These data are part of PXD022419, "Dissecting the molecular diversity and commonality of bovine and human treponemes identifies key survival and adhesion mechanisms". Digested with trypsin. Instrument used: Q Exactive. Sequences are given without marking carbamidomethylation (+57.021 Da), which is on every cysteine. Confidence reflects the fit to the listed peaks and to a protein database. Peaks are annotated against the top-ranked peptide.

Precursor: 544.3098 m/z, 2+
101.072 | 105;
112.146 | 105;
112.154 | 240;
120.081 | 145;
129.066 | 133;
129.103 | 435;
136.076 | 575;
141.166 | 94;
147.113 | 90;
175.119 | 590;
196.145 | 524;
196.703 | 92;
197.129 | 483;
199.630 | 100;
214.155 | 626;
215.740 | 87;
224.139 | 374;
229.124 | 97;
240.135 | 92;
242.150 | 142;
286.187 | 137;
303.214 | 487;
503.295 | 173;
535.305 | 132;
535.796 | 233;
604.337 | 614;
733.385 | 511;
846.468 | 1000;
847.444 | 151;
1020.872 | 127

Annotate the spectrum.
y1 +R (175.119), y2 +K (303.214), y4 +AE (503.295), y5 +T (604.337), y6 +E (733.385), y7 +L (846.468), b2 +QL (242.150), y2-NH3 (286.187), b2-H2O (224.139), a1 (101.072), a2 (214.155), precursor-H2O++ (535.305), precursor-NH3++ (535.796)

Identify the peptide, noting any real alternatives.
QLLETAEKR (confidence 99%)